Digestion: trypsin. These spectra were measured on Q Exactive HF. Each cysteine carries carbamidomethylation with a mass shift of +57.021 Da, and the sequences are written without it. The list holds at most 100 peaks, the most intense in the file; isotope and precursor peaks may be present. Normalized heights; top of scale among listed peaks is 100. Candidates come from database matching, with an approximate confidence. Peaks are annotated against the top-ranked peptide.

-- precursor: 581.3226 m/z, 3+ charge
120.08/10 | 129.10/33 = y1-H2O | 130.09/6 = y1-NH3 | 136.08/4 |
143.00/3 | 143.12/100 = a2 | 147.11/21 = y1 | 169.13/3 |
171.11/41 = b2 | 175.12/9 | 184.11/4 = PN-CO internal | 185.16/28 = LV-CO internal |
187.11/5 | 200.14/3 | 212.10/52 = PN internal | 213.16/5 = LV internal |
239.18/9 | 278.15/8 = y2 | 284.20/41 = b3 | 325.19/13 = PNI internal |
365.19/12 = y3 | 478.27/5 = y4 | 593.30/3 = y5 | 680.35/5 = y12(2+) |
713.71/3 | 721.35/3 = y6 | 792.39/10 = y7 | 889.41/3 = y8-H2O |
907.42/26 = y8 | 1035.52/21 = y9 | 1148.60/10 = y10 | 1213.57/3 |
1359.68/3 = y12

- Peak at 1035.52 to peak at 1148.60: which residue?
  Between the peaks lies a gap of 113.08, matching leucine or isoleucine (L/I), for which the residue mass is 113.08.

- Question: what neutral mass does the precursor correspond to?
  Subtract 1.00728 from the m/z and multiply the result by 3: 1740.946 Da.

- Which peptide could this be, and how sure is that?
  GLLVPNIKDAQDLSMK
Est. probability: 99%
Could also be: n/a

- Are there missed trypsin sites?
  Cleavage did not occur after K8; the total is 1.

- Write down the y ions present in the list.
  y1, y2, y3, y4, y5, y6, y7, y8, y9, y10 and y12.

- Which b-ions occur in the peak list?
  b2 and b3.